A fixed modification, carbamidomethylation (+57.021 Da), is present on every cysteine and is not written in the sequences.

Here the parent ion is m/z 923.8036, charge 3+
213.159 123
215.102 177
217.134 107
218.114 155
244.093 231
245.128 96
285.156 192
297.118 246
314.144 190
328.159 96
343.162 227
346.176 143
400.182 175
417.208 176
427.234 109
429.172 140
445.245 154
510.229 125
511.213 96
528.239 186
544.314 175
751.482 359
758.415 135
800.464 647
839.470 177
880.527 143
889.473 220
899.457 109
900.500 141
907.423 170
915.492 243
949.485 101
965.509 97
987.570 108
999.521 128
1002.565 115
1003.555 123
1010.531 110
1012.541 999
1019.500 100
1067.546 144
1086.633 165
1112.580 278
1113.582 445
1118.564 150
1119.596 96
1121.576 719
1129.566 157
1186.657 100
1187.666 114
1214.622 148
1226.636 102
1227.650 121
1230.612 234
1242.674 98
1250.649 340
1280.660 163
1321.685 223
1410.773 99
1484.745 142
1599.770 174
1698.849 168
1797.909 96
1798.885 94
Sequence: VDQGQPFTVVVDYAHTPDGLENVLR (prob. 0.99)
Precursor mass error: +4.3 ppm
Measured neutral mass: 2768.389 Da
Order not fixed by the main ion series: V1-D2, P6-F7, T8-V9, G19-R25
Annotation: 800.464 y7 | 915.492 y8 | 1012.541 y9 | 1113.582 y10 | 1250.649 y11 | 1321.685 y12 | 1484.745 y13 | 1599.770 y14 | 1698.849 y15 | 1797.909 y16 | 899.457 y16²⁺ | 999.521 y18²⁺ | 1121.576 y20²⁺ | 215.102 b2 | 343.162 b3 | 400.182 b4 | 528.239 b5 | 1112.580 y20-H2O²⁺ | 510.229 b5-H2O | 511.213 b5-NH3 | 213.159 VL internal | 217.134 PF-CO internal | 244.093 DQ internal | 245.128 PF internal | 314.144 QGQ internal | 346.176 PFT internal | 429.172 DQGQ internal | 445.245 PFTV internal | 544.314 PFTVV internal

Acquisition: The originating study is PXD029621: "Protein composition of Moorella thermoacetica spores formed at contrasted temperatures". The material is from Moorella thermoacetica ATCC 39073. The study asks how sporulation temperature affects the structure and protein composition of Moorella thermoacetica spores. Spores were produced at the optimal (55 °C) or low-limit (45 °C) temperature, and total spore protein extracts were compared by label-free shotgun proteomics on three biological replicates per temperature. The sample: strain: ATCC 39073; material: spores; treatment: sporulation at 55 °C; medium: meat liver agar; extract: total spore protein extract. Protease: trypsin. Instrument and fragmentation method: Exactive Plus, HCD.